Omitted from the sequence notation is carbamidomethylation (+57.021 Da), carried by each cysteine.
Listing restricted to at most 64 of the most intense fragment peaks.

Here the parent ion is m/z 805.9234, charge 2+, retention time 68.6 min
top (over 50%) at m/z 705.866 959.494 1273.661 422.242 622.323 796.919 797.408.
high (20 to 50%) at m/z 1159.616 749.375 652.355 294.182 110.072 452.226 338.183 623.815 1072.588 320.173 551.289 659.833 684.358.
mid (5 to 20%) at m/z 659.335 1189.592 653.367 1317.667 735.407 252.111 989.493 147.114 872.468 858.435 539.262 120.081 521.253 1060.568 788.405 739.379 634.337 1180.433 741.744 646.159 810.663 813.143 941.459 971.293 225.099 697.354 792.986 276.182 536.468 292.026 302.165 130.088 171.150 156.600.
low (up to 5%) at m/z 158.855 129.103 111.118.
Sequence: LSHNSISHIAEGAFK
Certainty: secure, 99%
Next best: nothing close
Calculated monoisotopic mass: 1609.8213 Da
Share of listed intensity explained: 85%
Bond coverage: 14 of 14
Measured neutral mass: 1609.832 Da
Order taken from the database: none
Peak identities:
imm(H): 110.072
imm(F): 120.081
y(1)-H2O: 129.103
y(1)-NH3: 130.088
y(1): 147.114
int(SH): 225.099
int(HN): 252.111
y(2): 294.182
b(3)-H2O: 320.173
b(3): 338.183
y(4): 422.242
b(4): 452.226
b(5)-H2O: 521.253
b(5): 539.262
y(5): 551.289
y(6): 622.323
b(12)++: 623.815
b(6)-H2O: 634.337
b(6): 652.355
b(13)++: 659.335
b(13)++ isotope: 659.833
y(13)-NH3++: 697.354
y(13)++: 705.866
y(7): 735.407
b(7): 739.379
y(14)++: 749.375
precursor-H2O++: 796.919
precursor-NH3++: 797.408
b(8)-H2O: 858.435
y(8): 872.468
y(9): 959.494
b(10): 1060.568
y(10): 1072.588
y(11): 1159.616
b(11): 1189.592
y(12): 1273.661
b(13): 1317.667

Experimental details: The sample under study is from Homo sapiens. Enzyme: trypsin. The data were collected using HCD fragmentation.